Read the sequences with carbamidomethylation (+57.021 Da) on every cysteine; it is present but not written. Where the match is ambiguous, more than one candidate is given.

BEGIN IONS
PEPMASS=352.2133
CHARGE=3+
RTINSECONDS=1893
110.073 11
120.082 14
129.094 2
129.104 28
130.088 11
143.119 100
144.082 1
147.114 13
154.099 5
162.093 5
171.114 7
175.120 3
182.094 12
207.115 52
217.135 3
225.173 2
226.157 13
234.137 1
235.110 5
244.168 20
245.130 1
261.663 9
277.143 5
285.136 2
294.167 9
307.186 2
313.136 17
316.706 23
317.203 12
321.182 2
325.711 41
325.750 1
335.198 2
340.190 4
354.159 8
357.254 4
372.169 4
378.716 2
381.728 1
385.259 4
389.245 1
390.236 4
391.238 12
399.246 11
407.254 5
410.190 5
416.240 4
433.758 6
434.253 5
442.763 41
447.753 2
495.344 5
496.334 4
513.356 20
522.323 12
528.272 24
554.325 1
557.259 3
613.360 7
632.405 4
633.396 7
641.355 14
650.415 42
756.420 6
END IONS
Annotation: {"147.114": "y1 +K", "244.168": "y2 +P", "357.254": "y3 +L", "513.356": "y4 +R", "650.415": "y5 +H", "325.711": "y5(2+)", "399.246": "y6(2+) +F", "442.763": "y7(2+) +S", "171.114": "b2 +GI", "129.104": "y1-H2O", "130.088": "y1-NH3", "226.157": "y2-H2O", "495.344": "y4-H2O", "433.758": "y7-H2O(2+)", "434.253": "y7-NH3(2+)", "143.119": "a2", "207.115": "int SF-CO", "235.110": "int SF", "285.136": "int FH", "354.159": "int SFH-H2O", "372.169": "int SFH", "407.254": "int HRL", "528.272": "int SFHR", "554.325": "int FHRL", "110.073": "imm(H)", "120.082": "imm(F)"}
Putative IDs:
* GISFHRLPK - 0.99
PTMs: none; Precursor mass error: +9.2 ppm; Share of listed intensity explained: 70%; Bond coverage: 7 of 8

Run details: Sample: Homo sapiens. The sample was digested using trypsin. The fragments were produced by HCD.